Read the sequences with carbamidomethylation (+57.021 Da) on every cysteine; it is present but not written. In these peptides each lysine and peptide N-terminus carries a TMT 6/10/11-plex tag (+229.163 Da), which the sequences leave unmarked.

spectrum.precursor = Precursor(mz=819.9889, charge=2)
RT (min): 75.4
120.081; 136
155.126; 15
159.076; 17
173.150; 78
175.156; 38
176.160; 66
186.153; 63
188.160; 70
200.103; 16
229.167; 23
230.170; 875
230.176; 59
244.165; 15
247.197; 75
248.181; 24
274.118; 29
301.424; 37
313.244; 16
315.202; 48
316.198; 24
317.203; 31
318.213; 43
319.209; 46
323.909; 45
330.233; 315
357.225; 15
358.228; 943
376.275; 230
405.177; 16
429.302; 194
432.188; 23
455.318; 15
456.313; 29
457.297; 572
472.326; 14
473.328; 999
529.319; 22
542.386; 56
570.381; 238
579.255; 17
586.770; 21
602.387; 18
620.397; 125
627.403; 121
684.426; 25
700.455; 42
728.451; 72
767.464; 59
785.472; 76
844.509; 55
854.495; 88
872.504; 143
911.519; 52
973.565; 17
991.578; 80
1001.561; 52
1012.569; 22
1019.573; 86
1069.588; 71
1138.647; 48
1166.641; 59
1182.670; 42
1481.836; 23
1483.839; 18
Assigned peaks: 376.28 (y1 +K), 473.33 (y2 +P), 620.40 (y3 +F), 767.46 (y4 +F), 854.50 (y5 +S), 911.52 (y6 +G), 1012.57 (y7 +T), 1069.59 (y8 +G), 1182.67 (y9 +I), 358.23 (b1 +Q), 457.30 (b2 +V), 570.38 (b3 +I), 627.40 (b4 +G), 728.45 (b5 +T), 785.47 (b6 +G), 872.50 (b7 +S), 1019.57 (b8 +F), 1166.64 (b9 +F), 455.32 (y2-H2O), 602.39 (y3-H2O), 1001.56 (b8-H2O), 330.23 (a1), 429.30 (a2), 542.39 (a3), 700.46 (a5), 844.51 (a7), 991.58 (a8), 1138.65 (a9), 159.08 (internal GT), 120.08 (immonium F), 230.17 (tag ion)
Best hit: QVIGTGSFFPK [0.99]
Modifications: only the fixed ones
Chemical formula: C72[13C]8H125N15[15N]2O19
Theoretical neutral mass: 1637.9547 Da
Share of listed intensity explained: 84%
Bond coverage: 10 of 10
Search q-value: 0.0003
Protein match: Four and a half LIM domains protein 1 (Fhl1, P97447)
Organism: Mus musculus
Observed mass: 1637.963 Da
Residues whose order the peaks leave open: none

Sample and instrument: Biological source: Mus musculus. The sample: run type: fraction series; material: hippocampus; time: 12 months of age; extract: RIPA-insoluble fraction (8 M urea, 2% SDS); tmt mix: wild type and N40K transgenic; fraction: 32. Protein cleavage by trypsin. Setup: Q Exactive HF, HCD.